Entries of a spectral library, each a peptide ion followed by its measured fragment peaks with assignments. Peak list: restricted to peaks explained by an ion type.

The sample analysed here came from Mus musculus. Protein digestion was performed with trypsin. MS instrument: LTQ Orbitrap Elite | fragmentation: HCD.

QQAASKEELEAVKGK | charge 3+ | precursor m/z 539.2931
129.102	100	y1-H2O+
130.086	12	y1-NH3+
147.113	16	y1+
204.134	25	y2+
239.114	12	b2-H2O+
240.098	31	b2-NH3+
311.135	26	b3-NH3+
332.230	19	y3+
431.298	12	y4+
502.336	31	y5+
533.291	82	precursor-H2O+++
609.339	19	y11++
631.378	31	y6+
644.859	22	y12++
680.378	41	y13++
744.457	11	y7+
855.390	13	b8-NH3+
873.506	10	y8+
1002.549	11	y9+
Match confidence: very strong

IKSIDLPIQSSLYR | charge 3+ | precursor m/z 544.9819
175.118	13	y1+
183.148	16	internal LP-CO
201.123	10	internal SI
211.143	9	internal LP
316.150	12	internal SID
338.182	16	y2+
339.201	12	internal PIQ
368.193	18	y6-H2O++
384.237	29	b7++
451.266	12	y3+
482.267	16	y8++
538.298	27	y4+
539.312	13	precursor-NH3+++
557.330	18	b5+
625.331	93	y5+
670.414	63	b6+
735.378	13	y6-H2O+
736.366	23	y6-NH3+
753.390	100	y6+
767.465	13	b7+
866.474	14	y7+
880.549	18	b8+
963.526	13	y8+
Match confidence: very strong